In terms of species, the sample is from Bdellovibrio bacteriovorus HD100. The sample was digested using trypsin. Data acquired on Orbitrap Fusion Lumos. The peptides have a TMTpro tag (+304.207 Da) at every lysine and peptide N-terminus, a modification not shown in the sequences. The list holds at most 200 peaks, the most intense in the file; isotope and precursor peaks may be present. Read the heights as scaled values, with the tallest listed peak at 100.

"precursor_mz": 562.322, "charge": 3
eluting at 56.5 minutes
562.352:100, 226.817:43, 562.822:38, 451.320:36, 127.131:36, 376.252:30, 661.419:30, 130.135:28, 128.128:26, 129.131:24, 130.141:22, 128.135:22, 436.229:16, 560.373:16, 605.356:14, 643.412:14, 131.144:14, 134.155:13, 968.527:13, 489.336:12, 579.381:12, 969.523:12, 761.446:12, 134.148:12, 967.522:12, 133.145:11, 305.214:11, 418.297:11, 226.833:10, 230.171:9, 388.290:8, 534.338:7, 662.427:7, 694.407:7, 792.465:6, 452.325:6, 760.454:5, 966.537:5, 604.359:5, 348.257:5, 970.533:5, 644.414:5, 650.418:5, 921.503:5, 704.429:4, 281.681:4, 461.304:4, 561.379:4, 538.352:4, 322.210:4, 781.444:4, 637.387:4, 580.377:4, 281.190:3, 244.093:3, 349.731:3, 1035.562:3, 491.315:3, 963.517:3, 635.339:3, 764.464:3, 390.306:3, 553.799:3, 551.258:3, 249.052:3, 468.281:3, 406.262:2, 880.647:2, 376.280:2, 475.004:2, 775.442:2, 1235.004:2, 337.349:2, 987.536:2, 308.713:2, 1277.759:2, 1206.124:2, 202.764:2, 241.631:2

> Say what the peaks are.
- y1, 451.320
- y2, 579.381
- y3, 650.418
- y4, 764.464
- b1, 418.297
- b2, 489.336
- b3, 560.373
- b4, 661.419
- b5, 792.465
- b6, 921.503
- b7, 1035.562
- y2-NH3 2+, 281.681
- b4-H2O, 643.412
- a1, 390.306
- tag ion, 305.214
- tag reporter, 127.131
- tag reporter, 128.128
- tag reporter, 128.135
- tag reporter, 129.131
- tag reporter, 130.135
- tag reporter, 130.141
- tag reporter, 131.144
- tag reporter, 133.145
- tag reporter, 134.148
- tag reporter, 134.155
- y1 isotope, 452.325
- b3 isotope, 561.379
- b4-H2O isotope, 644.414
- b4 isotope, 662.427

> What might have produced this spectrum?
IAATMENAQK, probability 0.99

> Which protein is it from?
Maltose/maltodextrin-binding periplasmic protein (malE, P0AEX9, Escherichia coli), residues 343 to 352.

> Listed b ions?
b1, b2, b3, b4, b5, b6 and b7.

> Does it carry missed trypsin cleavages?
Zero missed sites.